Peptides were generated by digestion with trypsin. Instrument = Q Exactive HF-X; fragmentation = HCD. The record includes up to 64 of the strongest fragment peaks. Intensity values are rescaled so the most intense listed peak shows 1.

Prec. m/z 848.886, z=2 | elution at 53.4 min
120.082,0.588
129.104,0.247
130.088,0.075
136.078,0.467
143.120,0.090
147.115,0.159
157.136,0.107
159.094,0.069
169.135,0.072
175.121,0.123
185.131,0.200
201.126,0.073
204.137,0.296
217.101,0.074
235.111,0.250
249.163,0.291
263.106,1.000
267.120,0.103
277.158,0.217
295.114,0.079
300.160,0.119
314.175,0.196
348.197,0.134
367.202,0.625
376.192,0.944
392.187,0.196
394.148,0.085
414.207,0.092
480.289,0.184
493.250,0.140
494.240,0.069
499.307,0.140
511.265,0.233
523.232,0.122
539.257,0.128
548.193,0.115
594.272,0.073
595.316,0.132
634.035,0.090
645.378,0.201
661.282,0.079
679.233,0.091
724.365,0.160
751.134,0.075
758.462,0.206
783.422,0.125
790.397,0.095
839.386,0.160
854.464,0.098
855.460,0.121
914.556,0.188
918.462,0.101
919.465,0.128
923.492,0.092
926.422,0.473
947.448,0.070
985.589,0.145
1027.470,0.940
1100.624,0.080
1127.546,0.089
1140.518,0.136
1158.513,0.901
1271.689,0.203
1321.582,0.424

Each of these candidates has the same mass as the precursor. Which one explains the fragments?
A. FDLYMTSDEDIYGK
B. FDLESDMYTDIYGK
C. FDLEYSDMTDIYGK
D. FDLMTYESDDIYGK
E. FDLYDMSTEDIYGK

(A)

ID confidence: confident
Fragment annotation:
147.115 y1
204.137 y2
367.202 y3
480.289 y4
595.316 y5
724.365 y6
839.386 y7
926.422 y8
1027.470 y9
1158.513 y10
1321.582 y11
263.106 b2
376.192 b3
539.257 b4
129.104 y1-18
130.088 y1-17
235.111 a2
348.197 a3
511.265 a4
249.163 int(LY-28)
267.120 int(YM-28)
277.158 int(LY)
295.114 int(YM)
392.187 int(DLY)
523.232 int(DLYM)
120.082 imm. F
136.078 imm. Y
Further peaks fit a co-eluting peptide: LAELGNDAGVIGAASLAR, 2+, precursor 849.48. Ions: y1 175.121, b2 185.131, b3 314.175, y7 645.378, y8 758.462, y10 914.556, y11 985.589, y12 1100.624, y14 1271.689